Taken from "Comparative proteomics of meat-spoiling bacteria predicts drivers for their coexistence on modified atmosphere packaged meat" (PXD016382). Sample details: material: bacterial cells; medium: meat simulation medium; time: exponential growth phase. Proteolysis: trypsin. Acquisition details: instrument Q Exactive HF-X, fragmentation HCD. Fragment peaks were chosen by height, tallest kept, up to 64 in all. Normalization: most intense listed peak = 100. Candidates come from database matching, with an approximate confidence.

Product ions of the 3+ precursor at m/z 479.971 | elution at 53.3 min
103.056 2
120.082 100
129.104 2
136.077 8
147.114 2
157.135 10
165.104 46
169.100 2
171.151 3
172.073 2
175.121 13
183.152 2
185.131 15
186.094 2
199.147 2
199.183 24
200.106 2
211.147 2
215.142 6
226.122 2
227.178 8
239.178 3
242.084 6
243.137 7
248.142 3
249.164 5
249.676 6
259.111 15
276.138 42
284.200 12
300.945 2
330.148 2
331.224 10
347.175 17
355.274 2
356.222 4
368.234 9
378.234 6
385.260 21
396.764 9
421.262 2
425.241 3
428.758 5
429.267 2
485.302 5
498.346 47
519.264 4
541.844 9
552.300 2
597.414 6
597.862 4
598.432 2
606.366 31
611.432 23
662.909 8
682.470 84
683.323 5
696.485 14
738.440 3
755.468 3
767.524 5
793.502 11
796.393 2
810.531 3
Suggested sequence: IIELITPIVDRR (secure)
Monoisotopic mass: 1436.8715 Da; Intensity explained: 18%; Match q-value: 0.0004; Precursor neutral mass: 1436.891 Da; Order not fixed by the main ion series: P7-D10
Ions assigned: 175.121: y1 | 331.224: y2 | 755.468: y6 | 378.234: y6++ | 428.758: y7++ | 485.302: y8++ | 541.844: y9++ | 606.366: y10++ | 662.909: y11++ | 227.178: b2 | 356.222: b3 | 738.440: y6-NH3 | 199.183: a2
Probable second peptide in the scan: FQAILPLR (2+), giving 276.138: b2 | 347.175: b3 | 385.260: y3 | 498.346: y4 | 611.432: y5 | 682.470: y6 | 810.531: y7